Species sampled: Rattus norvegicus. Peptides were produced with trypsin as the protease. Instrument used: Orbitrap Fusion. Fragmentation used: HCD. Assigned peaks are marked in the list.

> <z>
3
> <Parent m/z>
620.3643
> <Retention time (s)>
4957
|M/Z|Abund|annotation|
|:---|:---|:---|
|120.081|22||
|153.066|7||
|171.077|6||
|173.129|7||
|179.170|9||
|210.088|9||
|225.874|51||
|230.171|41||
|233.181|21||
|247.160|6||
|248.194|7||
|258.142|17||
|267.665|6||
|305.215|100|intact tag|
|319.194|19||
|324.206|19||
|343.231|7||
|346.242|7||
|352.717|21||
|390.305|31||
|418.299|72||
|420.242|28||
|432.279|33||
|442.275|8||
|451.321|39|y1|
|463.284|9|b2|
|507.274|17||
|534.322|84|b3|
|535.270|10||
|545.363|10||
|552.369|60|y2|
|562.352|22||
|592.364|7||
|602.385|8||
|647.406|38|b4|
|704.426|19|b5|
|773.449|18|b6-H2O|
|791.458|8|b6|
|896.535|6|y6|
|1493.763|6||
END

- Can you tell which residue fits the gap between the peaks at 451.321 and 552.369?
  Difference 101.048, in line with threonine (T) (residue mass 101.048).

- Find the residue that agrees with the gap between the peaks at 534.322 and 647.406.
  Spacing 113.084 -> leucine or isoleucine (L/I), residue mass 113.084.

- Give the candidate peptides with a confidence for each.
  [TMTpro]-GTALGSTASGSITK[TMTpro] (0.99)

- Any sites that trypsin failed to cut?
  No missed sites.

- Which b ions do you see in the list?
  b2, b3, b4, b5 and b6.